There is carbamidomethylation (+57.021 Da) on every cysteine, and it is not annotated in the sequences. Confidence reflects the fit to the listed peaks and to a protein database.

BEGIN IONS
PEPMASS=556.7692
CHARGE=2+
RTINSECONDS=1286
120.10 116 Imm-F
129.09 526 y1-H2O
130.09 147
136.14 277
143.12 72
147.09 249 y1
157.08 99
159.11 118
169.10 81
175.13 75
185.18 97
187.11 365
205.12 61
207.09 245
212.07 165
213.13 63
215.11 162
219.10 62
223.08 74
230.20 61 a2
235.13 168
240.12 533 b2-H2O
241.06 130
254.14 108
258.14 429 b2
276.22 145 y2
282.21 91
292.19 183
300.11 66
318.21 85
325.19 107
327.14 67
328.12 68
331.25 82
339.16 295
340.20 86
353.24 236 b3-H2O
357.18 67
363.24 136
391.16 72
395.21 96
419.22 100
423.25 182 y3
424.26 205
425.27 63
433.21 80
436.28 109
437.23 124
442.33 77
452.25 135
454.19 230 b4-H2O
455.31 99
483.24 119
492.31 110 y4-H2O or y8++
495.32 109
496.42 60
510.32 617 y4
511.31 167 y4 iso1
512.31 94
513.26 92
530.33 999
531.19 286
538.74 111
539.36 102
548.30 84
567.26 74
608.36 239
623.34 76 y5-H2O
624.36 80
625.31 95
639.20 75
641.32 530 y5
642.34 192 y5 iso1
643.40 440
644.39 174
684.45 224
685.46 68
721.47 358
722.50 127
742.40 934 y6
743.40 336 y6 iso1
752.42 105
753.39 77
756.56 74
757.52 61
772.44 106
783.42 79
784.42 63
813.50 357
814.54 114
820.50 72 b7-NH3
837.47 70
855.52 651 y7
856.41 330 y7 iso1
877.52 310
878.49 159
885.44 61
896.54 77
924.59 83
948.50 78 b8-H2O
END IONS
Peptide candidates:
- EQLTMSFEK: 99%
Elemental formula: C48H77N11O17S
Calculated monoisotopic mass: 1111.5220 Da
Precursor mass error: +1.7 ppm
Matched intensity: 38%
Backbone bonds with an ion: 7 of 8
From protein: Aspartate--tRNA(Asp/Asn) ligase (aspS, A9A1D2)
Species: Nitrosopumilus maritimus

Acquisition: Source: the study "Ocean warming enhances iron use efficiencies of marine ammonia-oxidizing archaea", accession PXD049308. The sample under study is from Nitrosopumilus maritimus SCM1. Sample conditions: strain: SCM1; material: whole cells; medium: trace metal clean medium with 1 mM ammonia. Proteins were subjected to digestion with trypsin. The peptides were measured on Orbitrap Fusion. Low-resolution MS/MS; allow 0.5 m/z on fragment masses.